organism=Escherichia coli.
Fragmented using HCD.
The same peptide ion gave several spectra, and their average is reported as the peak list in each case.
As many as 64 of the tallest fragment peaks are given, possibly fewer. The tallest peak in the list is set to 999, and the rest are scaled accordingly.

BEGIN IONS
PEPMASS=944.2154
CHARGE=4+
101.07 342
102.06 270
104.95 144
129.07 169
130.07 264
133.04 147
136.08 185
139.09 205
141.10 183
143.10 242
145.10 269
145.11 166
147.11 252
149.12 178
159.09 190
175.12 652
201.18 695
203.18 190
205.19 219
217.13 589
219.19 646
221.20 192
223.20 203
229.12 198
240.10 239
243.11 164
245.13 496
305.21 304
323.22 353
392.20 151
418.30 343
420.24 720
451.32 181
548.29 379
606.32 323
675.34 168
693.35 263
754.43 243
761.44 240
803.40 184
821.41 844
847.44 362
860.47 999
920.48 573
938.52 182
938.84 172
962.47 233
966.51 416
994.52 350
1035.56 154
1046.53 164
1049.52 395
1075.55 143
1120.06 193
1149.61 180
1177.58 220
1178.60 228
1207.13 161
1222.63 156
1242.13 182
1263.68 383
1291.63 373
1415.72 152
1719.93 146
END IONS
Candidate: (+304.21)-DWSQVEQNPFFC(+57.02)PDPDK(+304.21)IDALDELMR
How sure: confident
Elemental formula: C153[13C]14H253N41[15N]2O52S2
Theoretical neutral mass: 3772.8327 Da
Explained intensity: 60%
Order not shown by the fragments: P9-F10, P13-D14, P15-D16, A20-D22, E23-M25
Marked peaks: 860.47 y12²⁺, 821.41 b4, 420.24 b1, 175.12 y1, 217.13 int PF-CO, 920.48 b5, 245.13 int PF, 966.51 y14²⁺, 1049.52 b6, 548.29 y4, 1291.63 b8, 847.44 y7, 101.07 imm Q, 606.32 b2, 305.21 cleaved tag, 102.06 imm E, 693.35 b3, 754.43 y10²⁺, 962.47 y8, 1178.60 b7+i, 1177.58 b7, 229.12 int VE, 1120.06 y16²⁺, 159.09 imm W, 803.40 b4-H2O, 1242.13 y18²⁺, 675.34 b3-H2O, 1046.53 y15²⁺, 243.11 int QN, 392.20 int PFF, 133.04 imm C(cam), 1719.93 y12, 1075.55 y9